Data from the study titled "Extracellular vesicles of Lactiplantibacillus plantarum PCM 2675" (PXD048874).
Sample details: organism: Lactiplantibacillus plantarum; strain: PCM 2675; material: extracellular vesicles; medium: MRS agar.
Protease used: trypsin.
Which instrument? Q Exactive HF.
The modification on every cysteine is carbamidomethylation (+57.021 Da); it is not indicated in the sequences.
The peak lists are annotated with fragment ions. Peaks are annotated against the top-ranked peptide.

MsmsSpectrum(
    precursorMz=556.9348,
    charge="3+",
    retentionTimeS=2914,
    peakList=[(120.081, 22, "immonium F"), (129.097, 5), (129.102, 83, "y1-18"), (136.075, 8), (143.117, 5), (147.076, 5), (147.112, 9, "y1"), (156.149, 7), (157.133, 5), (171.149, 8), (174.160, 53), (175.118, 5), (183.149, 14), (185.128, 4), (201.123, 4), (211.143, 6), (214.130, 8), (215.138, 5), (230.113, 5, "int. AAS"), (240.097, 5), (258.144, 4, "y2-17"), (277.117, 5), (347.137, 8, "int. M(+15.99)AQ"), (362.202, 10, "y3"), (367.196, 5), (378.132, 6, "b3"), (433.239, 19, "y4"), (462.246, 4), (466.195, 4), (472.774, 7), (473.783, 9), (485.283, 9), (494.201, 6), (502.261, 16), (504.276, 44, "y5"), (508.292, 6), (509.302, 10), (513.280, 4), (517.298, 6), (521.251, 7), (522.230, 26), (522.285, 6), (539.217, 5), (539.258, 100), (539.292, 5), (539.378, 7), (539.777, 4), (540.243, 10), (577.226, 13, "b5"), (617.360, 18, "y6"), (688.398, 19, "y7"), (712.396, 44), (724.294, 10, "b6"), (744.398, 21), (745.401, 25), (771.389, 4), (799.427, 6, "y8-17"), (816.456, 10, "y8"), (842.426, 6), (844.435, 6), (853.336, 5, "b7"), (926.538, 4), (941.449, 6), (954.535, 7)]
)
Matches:
1. TEM(+15.99)AQFEQALAASQK: firm
Modified residues: oxidation on M3 | Elemental formula: C70H113N19O26S | Error: +0.1 ppm | Share of listed intensity explained: 35% | Bond coverage: 10 of 14 | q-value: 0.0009 | Neutral mass: 1667.783 Da